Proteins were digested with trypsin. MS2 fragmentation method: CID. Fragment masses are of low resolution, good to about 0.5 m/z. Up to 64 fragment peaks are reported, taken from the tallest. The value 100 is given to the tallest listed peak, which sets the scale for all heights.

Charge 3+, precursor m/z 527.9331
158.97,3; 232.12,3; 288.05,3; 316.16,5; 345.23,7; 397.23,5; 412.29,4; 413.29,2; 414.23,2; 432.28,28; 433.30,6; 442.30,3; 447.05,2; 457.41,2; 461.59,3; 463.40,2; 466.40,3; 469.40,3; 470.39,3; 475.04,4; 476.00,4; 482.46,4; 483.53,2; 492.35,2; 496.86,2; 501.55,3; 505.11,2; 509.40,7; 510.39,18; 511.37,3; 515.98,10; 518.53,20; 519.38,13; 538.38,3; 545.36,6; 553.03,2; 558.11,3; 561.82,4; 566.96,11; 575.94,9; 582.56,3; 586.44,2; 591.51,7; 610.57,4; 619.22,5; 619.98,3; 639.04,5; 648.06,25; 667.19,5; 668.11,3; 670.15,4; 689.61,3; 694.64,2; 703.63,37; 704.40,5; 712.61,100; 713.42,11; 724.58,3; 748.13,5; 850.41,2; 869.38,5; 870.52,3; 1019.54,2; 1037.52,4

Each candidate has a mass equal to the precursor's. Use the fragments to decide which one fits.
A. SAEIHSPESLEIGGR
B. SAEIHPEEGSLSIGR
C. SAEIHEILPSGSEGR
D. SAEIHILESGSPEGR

The peptide is SAEIHPEEGSLSIGR (B). Ion types: b and y; matched: 10 for A, 19 for B, 14 for C and 16 for D.

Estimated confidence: 0.99
Interpreted peaks: 158.97 -> b2+; 232.12 -> y2+; 288.05 -> b3+; 432.28 -> y4+; 433.30 -> y4+ M+1; 510.39 -> b10-H2O++ or a5+; 538.38 -> b5+; 545.36 -> y5+; 566.96 -> b11-H2O++; 575.94 -> b11++; 591.51 -> y11++; 648.06 -> y12++; 712.61 -> y13++; 748.13 -> y14++; 1037.52 -> b10+